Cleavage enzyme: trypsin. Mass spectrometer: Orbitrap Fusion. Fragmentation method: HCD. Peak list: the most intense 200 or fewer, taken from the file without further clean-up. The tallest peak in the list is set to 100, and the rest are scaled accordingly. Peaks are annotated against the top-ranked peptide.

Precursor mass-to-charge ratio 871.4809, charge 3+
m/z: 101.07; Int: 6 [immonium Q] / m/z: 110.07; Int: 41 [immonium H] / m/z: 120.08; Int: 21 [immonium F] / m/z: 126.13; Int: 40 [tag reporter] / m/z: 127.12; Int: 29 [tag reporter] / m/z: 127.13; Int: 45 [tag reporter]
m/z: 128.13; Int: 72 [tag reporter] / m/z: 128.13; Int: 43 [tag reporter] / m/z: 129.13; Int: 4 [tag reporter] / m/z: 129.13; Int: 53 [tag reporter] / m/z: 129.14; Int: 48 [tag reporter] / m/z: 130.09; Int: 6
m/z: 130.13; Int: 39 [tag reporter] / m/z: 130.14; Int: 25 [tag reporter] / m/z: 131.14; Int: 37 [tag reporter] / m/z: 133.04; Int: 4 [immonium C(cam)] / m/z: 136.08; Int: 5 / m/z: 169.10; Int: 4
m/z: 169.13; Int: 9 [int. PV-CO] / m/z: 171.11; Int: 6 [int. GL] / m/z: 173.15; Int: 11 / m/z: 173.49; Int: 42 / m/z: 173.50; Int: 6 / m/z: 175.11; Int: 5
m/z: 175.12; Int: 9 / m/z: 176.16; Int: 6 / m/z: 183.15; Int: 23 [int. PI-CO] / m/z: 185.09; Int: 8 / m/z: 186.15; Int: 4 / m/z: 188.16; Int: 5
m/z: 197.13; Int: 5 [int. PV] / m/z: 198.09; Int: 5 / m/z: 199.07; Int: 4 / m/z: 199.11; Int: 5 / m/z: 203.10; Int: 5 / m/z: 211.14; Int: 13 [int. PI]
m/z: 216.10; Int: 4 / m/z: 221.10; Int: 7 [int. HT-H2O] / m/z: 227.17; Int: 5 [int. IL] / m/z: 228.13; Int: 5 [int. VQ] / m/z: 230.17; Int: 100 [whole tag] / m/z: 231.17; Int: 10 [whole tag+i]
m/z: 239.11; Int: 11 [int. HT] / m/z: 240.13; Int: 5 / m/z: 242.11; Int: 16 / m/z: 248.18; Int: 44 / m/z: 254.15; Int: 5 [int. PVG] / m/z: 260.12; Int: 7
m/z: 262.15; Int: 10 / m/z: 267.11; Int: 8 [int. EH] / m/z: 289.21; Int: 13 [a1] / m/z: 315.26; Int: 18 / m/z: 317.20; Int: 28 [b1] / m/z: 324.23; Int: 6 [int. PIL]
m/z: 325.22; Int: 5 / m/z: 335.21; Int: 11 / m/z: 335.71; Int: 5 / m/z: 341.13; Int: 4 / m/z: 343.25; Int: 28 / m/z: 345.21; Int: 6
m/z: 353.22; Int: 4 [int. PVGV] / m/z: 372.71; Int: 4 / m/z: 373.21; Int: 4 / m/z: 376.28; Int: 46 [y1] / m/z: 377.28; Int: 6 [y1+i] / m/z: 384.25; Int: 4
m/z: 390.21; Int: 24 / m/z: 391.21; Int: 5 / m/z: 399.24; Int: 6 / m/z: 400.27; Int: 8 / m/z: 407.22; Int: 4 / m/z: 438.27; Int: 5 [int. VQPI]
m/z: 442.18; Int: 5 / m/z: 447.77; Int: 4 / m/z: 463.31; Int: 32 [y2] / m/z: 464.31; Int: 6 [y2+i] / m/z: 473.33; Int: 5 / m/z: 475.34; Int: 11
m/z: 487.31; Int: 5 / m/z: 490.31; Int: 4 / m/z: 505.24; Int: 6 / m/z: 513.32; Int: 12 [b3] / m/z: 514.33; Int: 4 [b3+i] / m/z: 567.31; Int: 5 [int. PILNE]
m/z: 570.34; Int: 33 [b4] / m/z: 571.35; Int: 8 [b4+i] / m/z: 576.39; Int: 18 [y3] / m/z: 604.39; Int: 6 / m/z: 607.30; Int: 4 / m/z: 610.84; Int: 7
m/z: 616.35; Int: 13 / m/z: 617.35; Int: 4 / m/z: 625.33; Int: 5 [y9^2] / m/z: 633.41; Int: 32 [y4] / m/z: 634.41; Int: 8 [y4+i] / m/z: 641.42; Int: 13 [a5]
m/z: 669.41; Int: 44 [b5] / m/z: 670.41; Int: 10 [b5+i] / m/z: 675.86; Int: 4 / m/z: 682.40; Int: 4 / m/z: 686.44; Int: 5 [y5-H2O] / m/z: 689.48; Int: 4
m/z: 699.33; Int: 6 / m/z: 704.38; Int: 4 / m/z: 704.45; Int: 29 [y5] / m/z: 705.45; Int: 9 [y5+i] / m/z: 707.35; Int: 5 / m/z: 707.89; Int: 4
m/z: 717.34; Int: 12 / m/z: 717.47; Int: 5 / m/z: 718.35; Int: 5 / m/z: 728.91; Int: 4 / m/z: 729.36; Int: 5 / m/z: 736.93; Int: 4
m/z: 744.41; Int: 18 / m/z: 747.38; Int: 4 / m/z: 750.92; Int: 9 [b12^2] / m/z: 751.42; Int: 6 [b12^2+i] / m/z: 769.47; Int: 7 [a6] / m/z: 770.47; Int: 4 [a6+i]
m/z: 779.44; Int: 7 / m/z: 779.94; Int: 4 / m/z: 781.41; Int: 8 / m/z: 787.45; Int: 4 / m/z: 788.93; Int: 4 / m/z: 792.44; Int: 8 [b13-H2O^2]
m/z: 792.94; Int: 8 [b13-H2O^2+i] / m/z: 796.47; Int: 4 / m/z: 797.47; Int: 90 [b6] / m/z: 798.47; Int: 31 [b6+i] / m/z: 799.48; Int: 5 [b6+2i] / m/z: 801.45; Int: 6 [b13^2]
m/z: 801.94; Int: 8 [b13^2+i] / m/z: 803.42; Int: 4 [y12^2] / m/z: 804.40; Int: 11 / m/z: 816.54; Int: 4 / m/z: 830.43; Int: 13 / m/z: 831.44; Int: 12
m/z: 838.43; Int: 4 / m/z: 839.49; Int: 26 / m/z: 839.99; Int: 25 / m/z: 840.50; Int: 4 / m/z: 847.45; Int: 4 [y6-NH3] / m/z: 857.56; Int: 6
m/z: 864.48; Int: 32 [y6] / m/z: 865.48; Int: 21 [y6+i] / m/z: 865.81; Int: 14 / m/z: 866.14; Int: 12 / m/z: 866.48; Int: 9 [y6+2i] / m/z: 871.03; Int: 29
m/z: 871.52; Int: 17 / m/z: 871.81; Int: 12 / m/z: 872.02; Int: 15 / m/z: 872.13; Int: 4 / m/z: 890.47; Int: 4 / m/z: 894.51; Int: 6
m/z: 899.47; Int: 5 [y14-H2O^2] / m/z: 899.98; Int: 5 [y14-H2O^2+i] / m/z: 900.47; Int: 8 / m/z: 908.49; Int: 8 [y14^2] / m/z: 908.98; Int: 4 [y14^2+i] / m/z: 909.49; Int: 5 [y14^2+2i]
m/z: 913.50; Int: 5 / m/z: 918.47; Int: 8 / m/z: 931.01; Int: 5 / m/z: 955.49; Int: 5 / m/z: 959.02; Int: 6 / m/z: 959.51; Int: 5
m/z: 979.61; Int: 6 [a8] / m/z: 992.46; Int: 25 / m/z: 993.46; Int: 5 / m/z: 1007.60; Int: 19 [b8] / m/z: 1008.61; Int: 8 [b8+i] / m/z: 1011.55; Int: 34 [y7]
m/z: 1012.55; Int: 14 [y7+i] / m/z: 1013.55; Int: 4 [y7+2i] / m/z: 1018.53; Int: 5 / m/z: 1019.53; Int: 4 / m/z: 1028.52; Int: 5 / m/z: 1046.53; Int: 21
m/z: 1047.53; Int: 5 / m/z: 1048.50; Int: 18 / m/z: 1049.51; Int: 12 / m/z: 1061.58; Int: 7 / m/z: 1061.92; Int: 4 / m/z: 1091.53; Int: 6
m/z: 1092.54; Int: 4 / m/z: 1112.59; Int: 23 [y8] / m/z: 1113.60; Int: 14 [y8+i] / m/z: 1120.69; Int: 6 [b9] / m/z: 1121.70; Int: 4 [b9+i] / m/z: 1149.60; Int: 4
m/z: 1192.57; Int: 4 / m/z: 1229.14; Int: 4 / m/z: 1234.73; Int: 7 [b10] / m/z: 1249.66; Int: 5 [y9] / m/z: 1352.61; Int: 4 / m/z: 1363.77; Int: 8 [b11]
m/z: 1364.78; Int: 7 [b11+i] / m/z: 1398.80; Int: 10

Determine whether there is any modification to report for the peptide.
Yep: a TMT 6/10/11-plex tag on the N-terminus, carbamidomethylation on C15 and a TMT 6/10/11-plex tag on K20.

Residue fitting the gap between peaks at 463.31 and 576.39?
Difference 113.08, in line with leucine or isoleucine (L/I) (residue mass 113.08).

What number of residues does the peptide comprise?
Peptide length = 20 residues.

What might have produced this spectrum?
{"(+229.16)-SPVGVQPILNEHTFC(+57.02)AGLSK(+229.16)": "99%"}

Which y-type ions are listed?
y1, y2, y3, y4, y5, y6, y7, y8, y9, y12 and y14.

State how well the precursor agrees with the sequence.
That is an error of +0.4 ppm, since the calculated m/z is 871.4805.

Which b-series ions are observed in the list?
b1, b3, b4, b5, b6, b8, b9, b10, b11, b12 and b13.